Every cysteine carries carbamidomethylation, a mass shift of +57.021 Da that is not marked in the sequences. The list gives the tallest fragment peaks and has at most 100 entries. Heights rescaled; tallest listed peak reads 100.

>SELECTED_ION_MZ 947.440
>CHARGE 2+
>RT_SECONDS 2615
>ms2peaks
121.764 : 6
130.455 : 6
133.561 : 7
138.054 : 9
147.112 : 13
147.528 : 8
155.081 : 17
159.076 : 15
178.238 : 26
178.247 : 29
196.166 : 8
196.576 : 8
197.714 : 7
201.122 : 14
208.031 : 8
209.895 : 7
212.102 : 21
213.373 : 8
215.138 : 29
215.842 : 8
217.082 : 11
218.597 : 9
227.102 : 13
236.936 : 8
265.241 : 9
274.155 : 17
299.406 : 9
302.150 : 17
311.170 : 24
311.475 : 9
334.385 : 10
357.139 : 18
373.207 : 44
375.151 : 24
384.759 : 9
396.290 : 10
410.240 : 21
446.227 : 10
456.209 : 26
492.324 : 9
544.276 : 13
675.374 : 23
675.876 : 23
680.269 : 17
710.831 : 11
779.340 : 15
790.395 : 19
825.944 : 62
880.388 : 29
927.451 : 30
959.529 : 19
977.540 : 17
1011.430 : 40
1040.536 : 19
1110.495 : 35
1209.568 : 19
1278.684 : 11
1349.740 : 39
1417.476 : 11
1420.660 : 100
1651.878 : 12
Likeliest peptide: GTTDVPNVVMTVTDDDSK
Reliability: confident, 99%
PTMs: none
Monoisotopic mass: 1892.8673 Da
What each peak is: {"147.112": "y_1", "159.076": "b_2", "311.170": "int(VPN)", "357.139": "b_4-H2O", "375.151": "b_4", "410.240": "int(VPNV)", "456.209": "b_5-H2O", "680.269": "y_6", "710.831": "y_13(2+)", "779.340": "y_7", "880.388": "y_8", "1011.430": "y_9", "1110.495": "y_10", "1209.568": "y_11", "1420.660": "y_13"}

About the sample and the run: Material from Prevotella intermedia ATCC 25611 = DSM 20706 was analysed. Experimental condition: strain: ATCC 25611; medium: brain-heart infusion and tryptic soy broth with hemin, vitamin K and cysteine; time: 24 h growth. For digestion, trypsin was used. MS instrument: Orbitrap Fusion Lumos | fragmentation: HCD.